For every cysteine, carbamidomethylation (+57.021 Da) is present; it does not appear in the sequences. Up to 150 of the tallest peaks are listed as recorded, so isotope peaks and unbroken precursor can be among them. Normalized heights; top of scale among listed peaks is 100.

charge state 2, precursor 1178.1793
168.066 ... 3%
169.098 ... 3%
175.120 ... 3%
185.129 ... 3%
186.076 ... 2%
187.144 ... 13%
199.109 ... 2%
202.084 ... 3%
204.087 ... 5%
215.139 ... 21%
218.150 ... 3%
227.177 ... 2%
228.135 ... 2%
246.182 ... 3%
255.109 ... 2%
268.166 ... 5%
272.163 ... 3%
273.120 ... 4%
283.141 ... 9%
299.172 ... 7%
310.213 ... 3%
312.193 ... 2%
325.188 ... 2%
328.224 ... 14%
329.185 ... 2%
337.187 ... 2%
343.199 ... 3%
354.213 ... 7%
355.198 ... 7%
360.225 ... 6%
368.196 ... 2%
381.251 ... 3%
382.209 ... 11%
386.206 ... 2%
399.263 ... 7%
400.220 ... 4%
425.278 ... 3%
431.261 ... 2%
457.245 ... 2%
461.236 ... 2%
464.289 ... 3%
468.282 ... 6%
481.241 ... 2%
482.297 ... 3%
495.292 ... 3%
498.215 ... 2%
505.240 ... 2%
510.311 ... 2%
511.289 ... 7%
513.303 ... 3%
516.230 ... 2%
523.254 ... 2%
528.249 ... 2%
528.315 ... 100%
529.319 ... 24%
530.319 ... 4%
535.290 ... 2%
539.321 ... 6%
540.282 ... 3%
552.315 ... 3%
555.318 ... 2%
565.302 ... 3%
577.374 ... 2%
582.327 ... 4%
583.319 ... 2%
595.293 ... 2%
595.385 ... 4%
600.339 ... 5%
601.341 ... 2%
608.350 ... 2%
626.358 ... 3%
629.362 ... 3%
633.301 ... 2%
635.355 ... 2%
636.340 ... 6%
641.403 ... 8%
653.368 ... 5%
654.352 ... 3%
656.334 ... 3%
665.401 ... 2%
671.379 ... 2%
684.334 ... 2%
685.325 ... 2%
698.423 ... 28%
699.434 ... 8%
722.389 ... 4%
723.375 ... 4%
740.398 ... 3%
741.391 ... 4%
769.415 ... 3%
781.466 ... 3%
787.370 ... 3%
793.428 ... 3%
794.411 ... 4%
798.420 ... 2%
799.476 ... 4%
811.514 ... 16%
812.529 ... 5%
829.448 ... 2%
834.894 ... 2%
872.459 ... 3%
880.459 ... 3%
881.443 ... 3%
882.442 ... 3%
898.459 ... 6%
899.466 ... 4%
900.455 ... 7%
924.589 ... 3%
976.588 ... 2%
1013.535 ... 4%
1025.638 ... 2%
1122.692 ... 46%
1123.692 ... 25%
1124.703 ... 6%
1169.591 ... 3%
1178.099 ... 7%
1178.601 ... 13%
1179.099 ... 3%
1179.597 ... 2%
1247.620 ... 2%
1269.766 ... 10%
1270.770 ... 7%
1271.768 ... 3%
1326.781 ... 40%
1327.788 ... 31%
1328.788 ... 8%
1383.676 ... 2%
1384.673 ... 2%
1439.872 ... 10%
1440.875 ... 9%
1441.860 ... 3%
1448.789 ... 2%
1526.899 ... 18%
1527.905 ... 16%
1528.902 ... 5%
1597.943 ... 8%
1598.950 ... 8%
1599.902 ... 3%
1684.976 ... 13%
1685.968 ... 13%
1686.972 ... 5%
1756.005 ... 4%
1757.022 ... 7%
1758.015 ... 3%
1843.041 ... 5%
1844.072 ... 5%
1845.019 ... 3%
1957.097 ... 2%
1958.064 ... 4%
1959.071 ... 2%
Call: TILANSASASIGFPTILGLPANVK, confident
PTMs: none
Molecular formula: C107H179N27O32
Calculated mass: 2354.3209 Da
Bond coverage: 21 of 23
Protein match: Vitellogenin A (VgA, A0A1L5LBJ0)
Observed mass: 2354.344 Da
What each peak is: 528.315 y5, 1122.692 y11, 1326.781 y13, 1327.788 y13 isotope, 698.423 y7, 1123.692 y11 isotope, 529.319 y5 isotope, 215.139 b2, 1526.899 y15, 1527.905 y15 isotope, 811.514 y8, 328.224 b3, 187.144 a2, 1685.968 y17 isotope, 1684.976 y17, 382.209 internal PANV, 1439.872 y14, 1269.766 y12, 283.141 internal PAN, 1440.875 y14 isotope, 1597.943 y16, 1598.950 y16 isotope, 641.403 y6, 1328.788 y13 2nd isotope, 1757.022 y18 isotope, 399.263 b4, 1270.770 y12 isotope, 511.289 y5-NH3, 299.172 internal LAN, 1124.703 y11 2nd isotope, 360.225 y3, 898.459 b10-H2O, 268.166 internal GLP, 1843.041 y19, 653.368 b7-H2O, 600.339 b6, 1686.972 y17 2nd isotope, 1528.902 y15 2nd isotope, 1756.005 y18, 899.466 b10-H2O isotope, 273.120 internal ANS, 582.327 b6-H2O, 799.476 y16++, 595.385 internal PTILGL, 530.319 y5 2nd isotope, 924.589 y9, 740.398 b8-H2O, 381.251 b4-H2O, 495.292 b5-H2O, 513.303 b5, 425.278 internal PTIL, 169.098 internal PA, 272.163 internal ASI, 654.352 b7-NH3, 482.297 internal PTILG, 1271.768 y12 2nd isotope, 246.182 y2, 1758.015 y18 2nd isotope, 185.129 internal LA, 310.213 b3-H2O, 202.084 internal NS, 343.199 y3-NH3, 329.185 internal ASIG, 829.448 b9, 1025.638 y10, 431.261 y4, 255.109 internal ANS-H2O, 671.379 b7, 601.341 b6 isotope, 386.206 internal LANS, 199.109 internal PT, 312.193 internal PTI, 227.177 internal IL, 1957.097 y20

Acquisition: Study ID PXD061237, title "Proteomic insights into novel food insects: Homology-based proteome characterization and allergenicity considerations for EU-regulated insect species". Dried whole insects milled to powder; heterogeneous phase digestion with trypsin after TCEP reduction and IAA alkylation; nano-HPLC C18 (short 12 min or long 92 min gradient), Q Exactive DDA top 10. Digestion enzyme: trypsin. The mass spectrometer used for acquisition was Q Exactive HF.